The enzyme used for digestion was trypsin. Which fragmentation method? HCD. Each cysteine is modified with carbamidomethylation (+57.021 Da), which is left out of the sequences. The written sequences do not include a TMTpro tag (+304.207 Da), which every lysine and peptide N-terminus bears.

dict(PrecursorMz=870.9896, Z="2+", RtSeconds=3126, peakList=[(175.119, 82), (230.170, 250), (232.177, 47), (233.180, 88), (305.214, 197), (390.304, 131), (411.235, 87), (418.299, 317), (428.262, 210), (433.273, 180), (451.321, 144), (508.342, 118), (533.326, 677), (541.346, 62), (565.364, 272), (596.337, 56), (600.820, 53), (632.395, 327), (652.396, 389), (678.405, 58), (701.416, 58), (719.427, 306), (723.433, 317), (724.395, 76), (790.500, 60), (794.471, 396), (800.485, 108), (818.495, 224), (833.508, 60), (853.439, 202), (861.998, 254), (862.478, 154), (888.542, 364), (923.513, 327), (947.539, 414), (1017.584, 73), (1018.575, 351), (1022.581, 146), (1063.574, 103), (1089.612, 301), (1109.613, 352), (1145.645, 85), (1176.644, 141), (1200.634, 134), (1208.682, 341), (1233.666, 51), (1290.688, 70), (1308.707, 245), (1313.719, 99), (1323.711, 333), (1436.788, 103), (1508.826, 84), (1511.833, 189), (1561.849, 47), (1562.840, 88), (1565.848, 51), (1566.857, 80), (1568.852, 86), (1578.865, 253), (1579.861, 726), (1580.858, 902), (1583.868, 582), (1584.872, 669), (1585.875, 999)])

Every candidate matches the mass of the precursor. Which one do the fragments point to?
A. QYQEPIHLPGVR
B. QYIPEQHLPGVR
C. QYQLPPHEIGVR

It is A, QYQEPIHLPGVR.

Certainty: secure
Assigned peaks: y1 +R = 175.119, y4 +PGV = 428.262, y5 +L = 541.346, y6 +H = 678.405, y8 +PI = 888.542, y9 +E = 1017.584, y10 +Q = 1145.645, y11 +Y = 1308.707, b1 +Q = 433.273, b2 +Y = 596.337, b3 +Q = 724.395, b4 +E = 853.439, b6 +PI = 1063.574, b7 +H = 1200.634, b7^2 = 600.820, b8 +L = 1313.719, b11 +PGV = 1566.857, y4-NH3 = 411.235, y11-H2O = 1290.688, p-NH3^2 = 862.478, tag ion = 305.214